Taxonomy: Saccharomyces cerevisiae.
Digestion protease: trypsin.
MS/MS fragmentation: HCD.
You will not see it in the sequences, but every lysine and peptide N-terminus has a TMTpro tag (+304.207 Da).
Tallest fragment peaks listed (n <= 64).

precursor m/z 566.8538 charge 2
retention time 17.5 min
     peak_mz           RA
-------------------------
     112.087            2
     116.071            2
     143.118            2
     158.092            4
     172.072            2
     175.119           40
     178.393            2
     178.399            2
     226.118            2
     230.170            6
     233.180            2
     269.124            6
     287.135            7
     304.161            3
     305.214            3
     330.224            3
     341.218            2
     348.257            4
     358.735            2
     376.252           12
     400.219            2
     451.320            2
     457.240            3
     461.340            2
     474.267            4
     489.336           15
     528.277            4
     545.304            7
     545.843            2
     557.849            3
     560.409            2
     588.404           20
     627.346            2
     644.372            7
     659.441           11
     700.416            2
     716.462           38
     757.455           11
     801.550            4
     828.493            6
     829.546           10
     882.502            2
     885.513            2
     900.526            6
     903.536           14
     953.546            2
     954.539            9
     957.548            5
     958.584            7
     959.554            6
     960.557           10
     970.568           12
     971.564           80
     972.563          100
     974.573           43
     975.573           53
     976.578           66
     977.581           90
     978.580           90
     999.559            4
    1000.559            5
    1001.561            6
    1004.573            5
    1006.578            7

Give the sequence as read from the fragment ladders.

In neutral form, the 2+ precursor at m/z 566.8538 has a mass of 1131.693 Da.

y series | from C-terminus | start H2O + H+ (19.018):
y1 175.119: +156.101 = R
y2 304.161: +129.042 = E
y4 474.267: +170.106 = a gap, perhaps A + V, or G + L/I
y5 545.304: +71.037 = A
y6 644.372: +99.068 = V
y7 757.455: +113.083 = L/I
From the end of the y ladder to the whole peptide (MH+): 375.25 = A with the terminal +304.21

For the b series, read from the N-terminus and start from a proton (1.007):
b1 376.252: +375.245 = A with the terminal +304.21
b2 489.336: +113.084 = L/I
b3 588.404: +99.068 = V
b4 659.441: +71.037 = A
b5 716.462: +57.021 = G
b6 829.546: +113.084 = L/I
b7 958.584: +129.038 = E
MH+ less water exceeds the last b ion by 156.11, corresponding to R

Peptide match ALVAGIER; calc. mass 1131.694 Da. The mass differences alone cannot distinguish L from I.

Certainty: confident
Fragment ions: immonium R-NH3 at 112.087 | y1-NH3+ at 158.092 | y1+ at 175.119 | y2-NH3+ at 287.135 | y2+ at 304.161 | tag ion at 305.214 | internal-LVAG at 341.218 | a1+ at 348.257 | b1+ at 376.252 | y3-NH3+ at 400.219 | y4-NH3+ at 457.240 | a2+ at 461.340 | y4+ at 474.267 | b2+ at 489.336 | y5-NH3+ at 528.277 | y5+ at 545.304 | precursor-H2O++ at 557.849 | a3+ at 560.409 | b3+ at 588.404 | y6-NH3+ at 627.346 | y6+ at 644.372 | b4+ at 659.441 | b5+ at 716.462 | y7+ at 757.455 | a6+ at 801.550 | b6+ at 829.546 | b7+ at 958.584